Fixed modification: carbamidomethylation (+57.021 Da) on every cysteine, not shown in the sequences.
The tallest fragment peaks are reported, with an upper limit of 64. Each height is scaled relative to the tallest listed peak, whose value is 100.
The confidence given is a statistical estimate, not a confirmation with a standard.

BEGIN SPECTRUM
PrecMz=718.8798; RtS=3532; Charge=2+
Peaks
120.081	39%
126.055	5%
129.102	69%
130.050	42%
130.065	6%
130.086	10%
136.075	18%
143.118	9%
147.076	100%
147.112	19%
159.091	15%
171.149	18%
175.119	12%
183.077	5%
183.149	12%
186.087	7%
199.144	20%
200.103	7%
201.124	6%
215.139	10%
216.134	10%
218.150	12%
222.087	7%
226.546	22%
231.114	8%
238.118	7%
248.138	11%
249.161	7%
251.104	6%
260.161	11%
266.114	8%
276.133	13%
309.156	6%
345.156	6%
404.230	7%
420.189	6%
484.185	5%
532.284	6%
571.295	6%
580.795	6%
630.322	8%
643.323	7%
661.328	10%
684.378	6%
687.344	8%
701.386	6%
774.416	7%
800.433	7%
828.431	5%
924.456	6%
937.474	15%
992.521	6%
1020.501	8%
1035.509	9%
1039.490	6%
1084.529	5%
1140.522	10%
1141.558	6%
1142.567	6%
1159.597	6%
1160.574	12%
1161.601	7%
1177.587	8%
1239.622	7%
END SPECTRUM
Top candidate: QFSKPIGSFQGIQ
Chance of being right: 70%
Peak assignments: 147.076 y1 | 130.050 y1-17 | 120.081 immonium F | 276.133 b2 | 1160.574 b11-17 | 248.138 a2 | 260.161 y2 | 661.328 y6-18 | 630.322 internal PIGSFQ | 1177.587 b11 | 420.189 internal GSFQ | 580.795 b11-17(2+) | 1159.597 b11-18 | 345.156 b3-18 | 684.378 b6-17 | 992.521 b9 | 571.295 b5-17 | 701.386 b6 | 828.431 b8-17

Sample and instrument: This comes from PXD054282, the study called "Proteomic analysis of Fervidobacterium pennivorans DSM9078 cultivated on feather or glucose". Material from Fervidobacterium pennivorans DSM 9078 was analysed. Sample details: strain: DSM 9078; genome: CP003260. Protease: trypsin. The data come from Orbitrap Exploris 480.